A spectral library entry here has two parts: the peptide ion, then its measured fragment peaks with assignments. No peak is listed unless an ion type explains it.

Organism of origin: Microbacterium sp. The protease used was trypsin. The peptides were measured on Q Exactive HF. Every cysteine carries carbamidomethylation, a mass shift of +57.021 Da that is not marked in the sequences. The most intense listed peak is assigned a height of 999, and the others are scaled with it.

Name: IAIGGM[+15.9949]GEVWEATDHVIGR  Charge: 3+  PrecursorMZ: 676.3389
- 157.13 999 <a2>
- 159.09 254 <immonium W>
- 171.11 150 <int(IG)>
- 175.12 270 <y1>
- 185.13 992 <b2>
- 201.12 44 <int(EV-CO)>
- 205.06 141 <int(GM[+15.9949])>
- 228.13 116 <int(IGG)>
- 229.12 85 <int(EV)>
- 232.14 424 <y2>
- 262.09 129 <int(GGM[+15.9949])>
- 316.13 111 <int(WE)>
- 334.11 44 <int(M[+15.9949]GE)>
- 345.22 332 <y3>
- 375.17 45 <int(IGGM[+15.9949])>
- 444.29 159 <y4>
- 581.35 465 <y5>
- 696.38 165 <y6>
- 797.43 267 <y7>
- 868.47 491 <y8>
- 979.49 98 <y9-H2O>
- 997.51 520 <y9>
- 1183.59 818 <y10>
- 1282.65 290 <y11>
- 1468.73 81 <y13>
Match confidence: 0.99

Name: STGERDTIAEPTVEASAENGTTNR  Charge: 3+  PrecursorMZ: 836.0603
- 175.12 91 <y1>
- 181.10 417 <int(PT-H2O)>
- 199.11 231 <int(PT)>
- 201.09 70 <int(AE)>
- 229.12 64 <int(VE)>
- 548.28 87 <y5>
- 662.32 256 <y6>
- 791.36 288 <y7>
- 860.41 214 <b8>
- 862.40 211 <y8>
- 931.44 259 <b9>
- 949.43 362 <y9>
- 1020.47 425 <y10>
- 1060.49 999 <b10>
- 1132.49 75 <y11-NH3>
- 1149.51 412 <y11>
- 1240.58 71 <b12-H2O>
- 1258.60 80 <b12>
- 1446.67 79 <y14>
Match confidence: 0.99

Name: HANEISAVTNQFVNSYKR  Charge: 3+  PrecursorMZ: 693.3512
- 143.12 71 <int(AV-CO)>
- 171.11 71 <int(AV)>
- 175.12 798 <y1>
- 181.11 327 <a2>
- 201.12 72 <int(IS)>
- 209.10 750 <b2>
- 216.10 294 <int(TN)>
- 226.08 118 <int(NE-H2O)>
- 243.11 115 <int(NQ)>
- 244.09 193 <int(NE)>
- 305.14 146 <b3-H2O>
- 315.13 69 <int(ANE)>
- 344.16 135 <int(TNQ)>
- 452.19 333 <b4>
- 537.28 70 <a5>
- 553.31 211 <y4>
- 565.27 368 <b5>
- 634.29 334 <b6-H2O>
- 650.33 110 <y5-NH3>
- 652.31 222 <b6>
- 667.35 735 <y5>
- 705.33 339 <b7-H2O>
- 706.32 125 <b7-NH3>
- 723.34 882 <b7>
- 766.42 959 <y6>
- 822.41 655 <b8>
- 905.45 180 <b9-H2O>
- 913.49 999 <y7>
- 923.46 265 <b9>
- 1024.52 146 <y8-NH3>
- 1037.50 116 <b10>
- 1041.55 416 <y8>
- 1138.57 148 <y9-NH3>
- 1155.59 411 <y9>
- 1165.55 148 <b11>
- 1256.64 443 <y10>
Match confidence: 0.99

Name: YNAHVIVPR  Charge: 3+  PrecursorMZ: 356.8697
- 86.10 225 <immonium L/I>
- 110.07 399 <immonium H>
- 136.08 999 <immonium Y>
- 158.09 48 <y1-NH3>
- 175.12 65 <y1>
- 209.10 130 <int(AH)>
- 209.14 57 <int(HV-CO)>
- 237.14 46 <int(HV)>
- 272.17 78 <y2>
- 323.15 76 <int(NAH)>
- 371.24 72 <y3>
- 484.32 169 <y4>
- 583.39 192 <y5>
Match confidence: 0.99